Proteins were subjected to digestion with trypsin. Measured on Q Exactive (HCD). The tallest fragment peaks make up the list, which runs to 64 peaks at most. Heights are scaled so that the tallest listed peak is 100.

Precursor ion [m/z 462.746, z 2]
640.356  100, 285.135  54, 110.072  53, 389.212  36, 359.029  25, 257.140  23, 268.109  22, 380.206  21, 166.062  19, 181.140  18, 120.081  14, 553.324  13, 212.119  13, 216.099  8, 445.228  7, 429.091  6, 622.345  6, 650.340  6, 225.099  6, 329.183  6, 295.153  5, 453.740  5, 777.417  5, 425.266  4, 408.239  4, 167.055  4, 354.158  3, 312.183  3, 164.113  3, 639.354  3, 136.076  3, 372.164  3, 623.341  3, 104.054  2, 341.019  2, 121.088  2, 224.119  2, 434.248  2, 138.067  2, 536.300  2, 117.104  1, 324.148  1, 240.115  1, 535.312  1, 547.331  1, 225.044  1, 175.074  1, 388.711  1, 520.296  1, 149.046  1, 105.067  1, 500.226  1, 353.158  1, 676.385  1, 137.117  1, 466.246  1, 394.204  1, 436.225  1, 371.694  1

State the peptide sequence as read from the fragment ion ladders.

The precursor appears at m/z 462.746 with charge 2+; its neutral mass is 923.477 Da.

y series | from C-terminus | start H2O + H+ (19.018):
y1 181.140: +162.122 = R(+6.02)
y2 312.183: +131.043 = M
y3 425.266: +113.083 = L/I
y4 553.324: +128.058 = Q
y5 640.356: +87.032 = S
y6 777.417: +137.061 = H
Gap from the last y ion to MH+: 147.07 = F

b series, read from the N-terminus, starting from a proton (1.007):
b2 285.135: +284.128 = a gap (could be F + H, in either order)
b3 372.164: +87.029 = S
b4 500.226: +128.062 = Q
Delta mass, final b ion to full peptide (MH+ minus water): 406.25 = a gap (residues unknown)

The matching peptide is FHSQLMR[Label:13C(6)]; 923.474 Da is its calculated mass. The masses do not tell L from I, so that choice is not read from the ladders.

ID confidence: almost certain, 99%
Marked peaks: 640.36 y5+, 285.14 b2+, 110.07 imm. H, 389.21 y6++, 257.14 a2+, 380.21 y6-H2O++, 181.14 y1+, 120.08 imm. F, 553.32 y4+, 216.10 internal-SQ, 622.35 y5-H2O+, 225.10 internal-HS, 329.18 internal-SQL, 295.15 y2-NH3+, 453.74 p-H2O++, 777.42 y6+, 425.27 y3+, 408.24 y3-NH3+, 354.16 b3-H2O+, 312.18 y2+, 164.11 y1-NH3+, 372.16 b3+, 104.05 imm. M, 536.30 y4-NH3+, 535.31 y4-H2O+, 500.23 b4+, 353.16 internal-HSQ, 466.25 internal-HSQL